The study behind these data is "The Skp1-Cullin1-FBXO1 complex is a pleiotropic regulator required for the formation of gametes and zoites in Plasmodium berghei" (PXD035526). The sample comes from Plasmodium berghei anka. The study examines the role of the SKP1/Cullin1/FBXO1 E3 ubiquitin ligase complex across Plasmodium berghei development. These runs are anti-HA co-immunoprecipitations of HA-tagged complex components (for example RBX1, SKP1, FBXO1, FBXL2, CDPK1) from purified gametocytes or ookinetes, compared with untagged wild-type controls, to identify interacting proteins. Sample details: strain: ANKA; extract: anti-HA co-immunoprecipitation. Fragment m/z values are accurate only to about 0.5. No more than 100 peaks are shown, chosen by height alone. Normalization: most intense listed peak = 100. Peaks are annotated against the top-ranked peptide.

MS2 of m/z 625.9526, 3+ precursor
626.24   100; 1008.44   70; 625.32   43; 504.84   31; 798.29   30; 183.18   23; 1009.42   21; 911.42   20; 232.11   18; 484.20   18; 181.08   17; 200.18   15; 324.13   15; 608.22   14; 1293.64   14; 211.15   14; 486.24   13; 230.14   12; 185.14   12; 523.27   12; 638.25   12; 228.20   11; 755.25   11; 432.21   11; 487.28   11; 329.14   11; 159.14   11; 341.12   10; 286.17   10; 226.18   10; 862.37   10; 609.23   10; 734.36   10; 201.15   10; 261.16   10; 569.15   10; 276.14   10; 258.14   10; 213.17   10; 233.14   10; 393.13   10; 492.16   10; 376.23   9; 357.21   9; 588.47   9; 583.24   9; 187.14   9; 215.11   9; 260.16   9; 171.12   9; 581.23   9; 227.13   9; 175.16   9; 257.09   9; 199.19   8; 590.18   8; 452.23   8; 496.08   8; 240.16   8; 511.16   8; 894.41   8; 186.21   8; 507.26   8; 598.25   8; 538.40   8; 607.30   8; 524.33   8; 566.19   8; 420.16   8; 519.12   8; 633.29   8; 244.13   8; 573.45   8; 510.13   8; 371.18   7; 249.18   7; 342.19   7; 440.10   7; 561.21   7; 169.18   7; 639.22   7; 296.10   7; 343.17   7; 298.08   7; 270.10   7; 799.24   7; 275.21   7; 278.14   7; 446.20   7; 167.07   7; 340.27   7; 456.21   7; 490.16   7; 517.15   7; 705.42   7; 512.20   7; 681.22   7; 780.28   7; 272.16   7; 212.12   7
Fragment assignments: y2-NH3 at 258.14, y2 at 275.21, a2 at 296.10, b2 at 324.13, y3 at 376.23, y7++ at 456.21, y8++ at 504.84, y4 at 523.27, y9++ at 561.21, b4 at 583.24, y5 at 638.25, b6 at 755.25, y6 at 798.29, y6 isotope at 799.24, y7 at 911.42, y8 at 1008.44, y8 isotope at 1009.42, y11 at 1293.64
Possible peptides:
- YC[+57.0215]C[+57.0215]VN[+0.9840]GIPLC[+57.0215]DFTKK (confident)
Calculated monoisotopic mass: 1874.8365 Da | Precursor mass error: -0.3 ppm | Intensity explained: 25% | Cleavages seen: 10 of 14 | Neutral mass: 1874.836 Da